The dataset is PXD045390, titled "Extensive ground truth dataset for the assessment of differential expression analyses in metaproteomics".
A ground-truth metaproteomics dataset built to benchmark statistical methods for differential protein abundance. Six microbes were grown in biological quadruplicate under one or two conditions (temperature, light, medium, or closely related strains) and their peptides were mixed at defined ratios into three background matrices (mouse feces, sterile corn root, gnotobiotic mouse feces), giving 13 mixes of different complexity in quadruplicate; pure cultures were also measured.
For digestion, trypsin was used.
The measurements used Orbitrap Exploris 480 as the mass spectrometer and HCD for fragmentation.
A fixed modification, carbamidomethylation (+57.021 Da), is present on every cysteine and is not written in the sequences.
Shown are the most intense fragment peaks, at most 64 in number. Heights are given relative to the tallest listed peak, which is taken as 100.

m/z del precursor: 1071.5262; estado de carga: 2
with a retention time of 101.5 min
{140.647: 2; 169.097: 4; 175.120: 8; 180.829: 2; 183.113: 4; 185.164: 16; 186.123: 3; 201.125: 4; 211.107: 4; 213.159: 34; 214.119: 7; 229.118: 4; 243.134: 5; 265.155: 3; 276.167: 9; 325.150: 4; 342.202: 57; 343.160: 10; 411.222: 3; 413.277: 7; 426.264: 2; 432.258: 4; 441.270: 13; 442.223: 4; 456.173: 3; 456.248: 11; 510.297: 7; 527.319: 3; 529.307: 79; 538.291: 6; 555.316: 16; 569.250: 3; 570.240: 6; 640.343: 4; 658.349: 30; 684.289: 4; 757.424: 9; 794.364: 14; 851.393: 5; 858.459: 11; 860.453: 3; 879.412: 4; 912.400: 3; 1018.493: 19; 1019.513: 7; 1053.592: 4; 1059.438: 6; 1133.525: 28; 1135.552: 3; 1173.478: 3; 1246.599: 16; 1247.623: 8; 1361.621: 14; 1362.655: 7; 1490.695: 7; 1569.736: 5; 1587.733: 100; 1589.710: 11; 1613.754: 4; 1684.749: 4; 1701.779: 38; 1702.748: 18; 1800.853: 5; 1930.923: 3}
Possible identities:
  VLEVNPEDLDCTVEPGVTR: low
  VIEVNPEDLDCTVEPGVTR: low
The sequence fits with Ile and with Leu.
Observed mass: 2141.038 Da
Interpreted peaks (first sequence):
y1: 175.120
y2: 276.167
y4: 432.258
y5: 529.307
y6: 658.349
y7: 757.424
y8: 858.459
y9: 1018.493
y10: 1133.525
y11: 1246.599
y12: 1361.621
y13: 1490.695
y14: 1587.733
y14 2+: 794.364
y15: 1701.779
y15 2+: 851.393
y16: 1800.853
b2: 213.159
b3: 342.202
b4: 441.270
b5: 555.316
b14: 1613.754
y6-H2O: 640.343
y14-H2O: 1569.736
y15-NH3: 1684.749
b5-NH3: 538.291
b8-NH3: 879.412
a2: 185.164
a4: 413.277
a5: 527.319
internal TV-H2O: 183.113
internal VN-CO: 186.123
internal TV: 201.125
internal EV-H2O: 211.107
internal VN: 214.119
internal EV: 229.118
internal LE: 243.134
internal EVN-H2O: 325.150
internal EVN: 343.160
internal NPED: 456.173
internal LEVN: 456.248
internal PEDLD: 570.240